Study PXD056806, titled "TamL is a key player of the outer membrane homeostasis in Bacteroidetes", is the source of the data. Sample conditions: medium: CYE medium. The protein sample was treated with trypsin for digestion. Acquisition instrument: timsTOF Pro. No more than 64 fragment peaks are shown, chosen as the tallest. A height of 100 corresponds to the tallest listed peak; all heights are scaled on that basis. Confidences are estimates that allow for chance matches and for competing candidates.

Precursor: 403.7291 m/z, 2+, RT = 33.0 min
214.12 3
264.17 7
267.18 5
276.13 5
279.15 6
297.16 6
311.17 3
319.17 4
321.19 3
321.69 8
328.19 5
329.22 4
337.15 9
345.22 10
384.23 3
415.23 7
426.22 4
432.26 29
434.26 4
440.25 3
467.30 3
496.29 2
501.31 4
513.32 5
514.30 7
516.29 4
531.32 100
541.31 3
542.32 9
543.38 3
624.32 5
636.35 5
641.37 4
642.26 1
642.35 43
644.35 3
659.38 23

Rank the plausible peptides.
FQVSGIR
How sure: 98%

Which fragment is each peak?
276.13  b2
321.19  y6-H2O(2+)
328.19  y3-NH3
345.22  y3
415.23  y4-NH3
432.26  y4
513.32  y5-H2O
514.30  y5-NH3
531.32  y5
641.37  y6-H2O
642.35  y6-NH3
659.38  y6

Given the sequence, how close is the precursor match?
Calculated m/z: 403.7296; error: -1.2 ppm.

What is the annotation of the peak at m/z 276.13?
m/z: 276.13 | Ion: b2 | Description: the first 2 residues (FQ), charge 1+